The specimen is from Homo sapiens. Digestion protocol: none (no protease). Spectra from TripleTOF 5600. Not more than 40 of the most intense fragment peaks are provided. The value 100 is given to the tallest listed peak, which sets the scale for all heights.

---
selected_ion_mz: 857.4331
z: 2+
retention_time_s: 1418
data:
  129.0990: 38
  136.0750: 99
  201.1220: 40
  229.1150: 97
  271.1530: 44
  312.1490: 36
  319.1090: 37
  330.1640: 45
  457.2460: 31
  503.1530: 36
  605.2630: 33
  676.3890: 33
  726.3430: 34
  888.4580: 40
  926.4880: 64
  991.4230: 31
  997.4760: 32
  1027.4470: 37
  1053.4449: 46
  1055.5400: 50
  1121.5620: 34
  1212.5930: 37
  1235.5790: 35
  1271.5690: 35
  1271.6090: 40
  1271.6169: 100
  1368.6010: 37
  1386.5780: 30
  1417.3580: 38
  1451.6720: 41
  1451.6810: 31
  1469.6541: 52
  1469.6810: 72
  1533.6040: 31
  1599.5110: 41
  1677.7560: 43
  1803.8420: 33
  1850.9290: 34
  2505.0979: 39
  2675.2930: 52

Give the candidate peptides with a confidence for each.
1) LDTLSEESYKDSTLI - high, 99%

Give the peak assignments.
- 676.3890: y6
- 926.4880: y8
- 1055.5400: y9
- 1271.6090: y11
- 229.1150: b2
- 330.1640: b3
- 1368.6010: b12
- 1469.6541: b13
- 1451.6720: b13-H2O
- 726.3430: b13-H2O++
- 201.1220: a2
- 136.0750: immonium Y

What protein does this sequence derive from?
14-3-3 protein epsilon (YWHAE, P62258), residues 206 to 220; number of other genes with the same peptide: 1.

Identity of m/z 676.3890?
m/z 676.3890 represents y6, namely the last 6 residues (KDSTLI), charge 1+.

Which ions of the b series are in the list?
b2, b3, b12 and b13.

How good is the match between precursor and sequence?
Error in ppm: +9.3 (calculated m/z 857.4251).